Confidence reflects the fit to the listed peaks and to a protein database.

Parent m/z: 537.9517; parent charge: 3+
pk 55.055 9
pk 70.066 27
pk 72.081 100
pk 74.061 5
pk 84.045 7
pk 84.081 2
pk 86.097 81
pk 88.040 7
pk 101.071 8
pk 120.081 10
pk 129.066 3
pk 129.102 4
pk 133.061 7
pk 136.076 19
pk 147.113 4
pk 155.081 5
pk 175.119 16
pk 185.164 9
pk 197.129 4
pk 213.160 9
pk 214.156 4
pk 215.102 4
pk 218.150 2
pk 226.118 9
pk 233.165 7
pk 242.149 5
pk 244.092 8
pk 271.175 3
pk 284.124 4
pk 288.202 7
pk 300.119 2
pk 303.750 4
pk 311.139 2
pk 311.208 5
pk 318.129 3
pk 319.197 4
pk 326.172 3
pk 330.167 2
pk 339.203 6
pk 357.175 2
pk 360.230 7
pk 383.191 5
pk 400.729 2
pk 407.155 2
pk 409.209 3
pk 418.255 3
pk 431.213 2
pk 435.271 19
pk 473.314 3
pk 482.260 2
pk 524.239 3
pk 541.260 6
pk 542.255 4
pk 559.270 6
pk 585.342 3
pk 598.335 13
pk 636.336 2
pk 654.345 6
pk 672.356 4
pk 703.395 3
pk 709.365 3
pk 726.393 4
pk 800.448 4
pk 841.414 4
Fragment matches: [(175.119, "y1"), (288.202, "y2"), (435.271, "y3"), (598.335, "y4"), (726.393, "y5"), (841.414, "y6"), (242.149, "b2"), (559.270, "b5"), (672.356, "b6"), (271.175, "y2-NH3"), (709.365, "y5-NH3"), (326.172, "b3-NH3"), (541.260, "b5-H2O"), (654.345, "b6-H2O"), (101.071, "a1"), (214.156, "a2"), (215.102, "internal-VD"), (244.092, "internal-DQ"), (300.119, "internal-TTD-H2O"), (311.139, "internal-YF"), (318.129, "internal-TTD"), (330.167, "internal-TDL"), (407.155, "internal-DQY"), (431.213, "internal-LTTD"), (72.081, "Imm-V"), (74.061, "Imm-T"), (84.045, "Imm-Q-NH3"), (86.097, "Imm-L/I"), (88.040, "Imm-D"), (120.081, "Imm-F"), (136.076, "Imm-Y")]
Matches:
1. QLTTDLVDQYFIR - confident, 99%
PTMs: none; Monoisotopic mass: 1610.8304 Da; Error: +1.8 ppm; Cleavages seen: 9 of 12; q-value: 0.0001; Order taken from the database: Q1-L2, T3-D5
Looks chimeric with: IVFIPGALPGEVVTAK/3 at m/z 537.66, with y1 147.113, b2 213.160, y2 218.150, y3 319.197, b3 360.230, b4 473.314, y7 703.395, y8 800.448

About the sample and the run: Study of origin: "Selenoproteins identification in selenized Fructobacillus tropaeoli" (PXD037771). The origin of the sample is Fructobacillus tropaeoli. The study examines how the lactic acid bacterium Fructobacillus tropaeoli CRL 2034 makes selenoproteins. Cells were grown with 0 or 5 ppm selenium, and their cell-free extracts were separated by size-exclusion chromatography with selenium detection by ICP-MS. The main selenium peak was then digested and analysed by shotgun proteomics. Sample conditions: strain: CRL 2034; material: cell-free extract; medium: MRSf; time: 24 h growth; extract: size-exclusion chromatography selenium peak fraction, trypsin digest. The protease here was trypsin. Instrument: Q Exactive HF; fragmentation: HCD.